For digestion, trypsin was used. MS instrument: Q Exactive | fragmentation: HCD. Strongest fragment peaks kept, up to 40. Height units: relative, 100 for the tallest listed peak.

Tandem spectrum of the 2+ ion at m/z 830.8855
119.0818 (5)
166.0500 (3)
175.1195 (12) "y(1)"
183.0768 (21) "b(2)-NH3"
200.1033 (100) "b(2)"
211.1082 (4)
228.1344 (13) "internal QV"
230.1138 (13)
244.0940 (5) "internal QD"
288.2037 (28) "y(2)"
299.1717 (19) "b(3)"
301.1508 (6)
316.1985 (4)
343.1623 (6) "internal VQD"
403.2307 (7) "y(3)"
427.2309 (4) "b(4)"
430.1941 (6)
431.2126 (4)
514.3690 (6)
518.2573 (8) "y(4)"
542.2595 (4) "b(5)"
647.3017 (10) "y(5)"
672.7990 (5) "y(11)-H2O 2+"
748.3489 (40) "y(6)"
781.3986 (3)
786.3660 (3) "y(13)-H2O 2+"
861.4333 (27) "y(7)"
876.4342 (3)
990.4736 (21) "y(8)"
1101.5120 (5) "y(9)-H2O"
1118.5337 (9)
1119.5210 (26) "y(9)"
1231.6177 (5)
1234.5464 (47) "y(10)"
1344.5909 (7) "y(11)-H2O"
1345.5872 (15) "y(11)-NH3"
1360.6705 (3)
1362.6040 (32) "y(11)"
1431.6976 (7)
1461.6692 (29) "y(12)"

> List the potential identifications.
AQVQDEEITEDDLR - confident, 99%

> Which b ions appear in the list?
b2, b3, b4 and b5.

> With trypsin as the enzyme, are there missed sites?
It has none.